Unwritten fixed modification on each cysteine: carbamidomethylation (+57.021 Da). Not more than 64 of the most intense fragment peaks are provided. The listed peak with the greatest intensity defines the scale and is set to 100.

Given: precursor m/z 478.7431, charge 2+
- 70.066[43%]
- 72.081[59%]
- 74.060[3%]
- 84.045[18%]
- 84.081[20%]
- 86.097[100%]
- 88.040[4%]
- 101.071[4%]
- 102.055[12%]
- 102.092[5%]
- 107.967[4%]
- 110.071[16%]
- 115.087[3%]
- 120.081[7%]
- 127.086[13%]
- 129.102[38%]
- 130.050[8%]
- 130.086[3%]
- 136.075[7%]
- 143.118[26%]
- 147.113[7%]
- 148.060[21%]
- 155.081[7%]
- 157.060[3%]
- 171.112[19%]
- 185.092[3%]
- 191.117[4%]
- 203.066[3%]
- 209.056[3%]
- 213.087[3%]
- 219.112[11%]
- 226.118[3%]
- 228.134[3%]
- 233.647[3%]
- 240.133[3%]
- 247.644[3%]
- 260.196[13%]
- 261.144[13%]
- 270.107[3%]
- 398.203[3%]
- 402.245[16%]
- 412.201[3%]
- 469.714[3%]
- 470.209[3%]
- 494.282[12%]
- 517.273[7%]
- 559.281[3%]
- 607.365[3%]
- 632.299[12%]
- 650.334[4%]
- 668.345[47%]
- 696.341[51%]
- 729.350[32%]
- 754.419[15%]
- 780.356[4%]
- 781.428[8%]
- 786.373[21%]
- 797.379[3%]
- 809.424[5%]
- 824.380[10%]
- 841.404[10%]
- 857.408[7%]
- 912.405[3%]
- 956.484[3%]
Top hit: VAGPDDIRN
Confidence: fairly high
Elemental formula: C39H65N13O15 | Explained intensity: 47% | Bond coverage: 6 of 8 | Measured neutral mass: 955.472 Da | Residues the ladder does not order: I7-N9
Fragment matches: 70.066 = immonium P; 72.081 = immonium V; 86.097 = immonium L/I; 88.040 = immonium D; 127.086 = GP-CO internal; 143.118 = a2; 155.081 = GP internal; 171.112 = b2; 185.092 = PD-CO internal; 213.087 = PD internal; 226.118 = AGP internal; 228.134 = b3; 270.107 = GPD internal; 402.245 = y3; 517.273 = y4; 632.299 = y5; 729.350 = y6; 786.373 = y7; 857.408 = y8
Further peaks fit a co-eluting peptide: SDSRLHLE (2+), giving 148.060 = y1; 203.066 = b2; 261.144 = y2; 398.203 = y3; 559.281 = b5; 696.341 = b6; 754.419 = y6; 809.424 = b7

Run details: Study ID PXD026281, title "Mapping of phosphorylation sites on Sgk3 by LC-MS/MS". The biological material was derived from Homo sapiens. The sample: strain: HEK 293T cells (expression host); material: purified recombinant Sgk3 protein; extract: GluC digest. Protease for the digest: Glu-C. MS instrument: Q Exactive. Where isotope peaks gave a fragment's charge, it was converted to its singly charged m/z.